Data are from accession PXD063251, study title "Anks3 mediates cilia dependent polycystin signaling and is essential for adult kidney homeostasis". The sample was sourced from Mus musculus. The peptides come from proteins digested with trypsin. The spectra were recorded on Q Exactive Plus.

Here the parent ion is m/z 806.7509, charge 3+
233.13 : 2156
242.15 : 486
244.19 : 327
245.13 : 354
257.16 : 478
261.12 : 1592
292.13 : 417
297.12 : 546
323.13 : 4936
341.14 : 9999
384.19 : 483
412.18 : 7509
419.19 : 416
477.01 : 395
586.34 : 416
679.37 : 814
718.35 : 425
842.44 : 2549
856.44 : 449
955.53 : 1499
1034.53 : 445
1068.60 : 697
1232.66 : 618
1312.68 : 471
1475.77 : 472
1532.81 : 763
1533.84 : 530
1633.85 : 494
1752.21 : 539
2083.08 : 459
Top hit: (pyro)-QTQAIPYTGPFYLLYYQLQK, probability 0.90
Modifications: cyclisation to pyroglutamate on the N-terminus
Formula: C118H168N24O31
Calculated mass: 2417.2307 Da
Source protein: Cleavage and polyadenylation specificity factor subunit 3 (Cpsf3, Q9QXK7)
Position in protein: 513-532
Taxon: Mus musculus
Order not shown by the fragments: Q1-Q3, I5-Y7, P10-Y12, Y16-K20
Assigned peaks:
internal-PY-CO	233.13
internal-QL	242.15
internal-PF	245.13
y2-H2O	257.16
internal-PY	261.12
internal-YQ	292.13
b3-H2O	323.13
b3	341.14
a4	384.19
b4	412.18
internal-PYTG	419.19
y5	679.37
y6	842.44
y7	955.53
y8	1068.60
y11	1475.77
y12	1532.81
y13	1633.85